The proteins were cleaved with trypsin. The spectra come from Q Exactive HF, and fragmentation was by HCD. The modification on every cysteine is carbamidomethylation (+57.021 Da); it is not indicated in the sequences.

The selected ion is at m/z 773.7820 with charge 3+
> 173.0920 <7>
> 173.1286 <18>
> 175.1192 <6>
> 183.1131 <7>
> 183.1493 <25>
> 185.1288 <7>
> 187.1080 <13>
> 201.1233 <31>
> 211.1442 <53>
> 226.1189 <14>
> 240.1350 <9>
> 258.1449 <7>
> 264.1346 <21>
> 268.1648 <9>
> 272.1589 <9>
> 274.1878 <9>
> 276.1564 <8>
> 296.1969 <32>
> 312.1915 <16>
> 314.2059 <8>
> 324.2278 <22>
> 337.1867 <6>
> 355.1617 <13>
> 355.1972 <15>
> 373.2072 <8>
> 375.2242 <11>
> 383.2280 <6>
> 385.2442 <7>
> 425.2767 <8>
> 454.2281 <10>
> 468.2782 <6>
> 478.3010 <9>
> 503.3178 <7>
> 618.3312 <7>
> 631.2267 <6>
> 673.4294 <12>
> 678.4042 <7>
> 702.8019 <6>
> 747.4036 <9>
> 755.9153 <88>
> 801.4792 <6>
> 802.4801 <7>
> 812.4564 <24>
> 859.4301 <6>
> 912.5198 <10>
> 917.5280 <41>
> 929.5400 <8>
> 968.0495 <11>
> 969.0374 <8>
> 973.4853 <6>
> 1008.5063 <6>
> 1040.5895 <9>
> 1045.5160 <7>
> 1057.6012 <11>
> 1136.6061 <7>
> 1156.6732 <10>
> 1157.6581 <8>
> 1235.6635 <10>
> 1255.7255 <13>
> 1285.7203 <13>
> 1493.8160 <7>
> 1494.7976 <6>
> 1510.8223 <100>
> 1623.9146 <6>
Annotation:
- 276.1564: y2
- 375.2242: y3
- 503.3178: y4
- 673.4294: y6
- 801.4792: y7
- 929.5400: y8
- 1057.6012: y9
- 1156.6732: y10
- 1285.7203: y11
- 1510.8223: y13
- 755.9153: y13 2+
- 1623.9146: y14
- 812.4564: y14 2+
- 917.5280: y16 2+
- 968.0495: y17 2+
- 201.1233: b2
- 314.2059: b3
- 385.2442: b4
- 258.1449: y2-H2O
- 912.5198: y8-NH3
- 1040.5895: y9-NH3
- 1493.8160: y13-NH3
- 747.4036: y13-NH3 2+
- 183.1131: b2-H2O
- 296.1969: b3-H2O
- 468.2782: b5-H2O
- 173.1286: a2
- 173.0920: int(AT)
- 183.1493: int(PL-CO)
- 185.1288: int(LA)
- 211.1442: int(PL)
- 226.1189: int(PQ)
- 272.1589: int(SLA)
- 312.1915: int(TPL)
- 324.2278: int(PLL)
- 355.1617: int(PQE)
- 373.2072: int(SLAT)
- 383.2280: int(LATP)
- 425.2767: int(TPLL)
- 454.2281: int(PQEV)
Proposed sequence: LSLATPLLPQEVQQQGLKVEK, near certain, 99%
Mods: none | Chemical formula: C104H179N27O32 | Calculated monoisotopic mass: 2318.3209 Da | Bond coverage: 15 of 20 | Observed mass: 2318.324 Da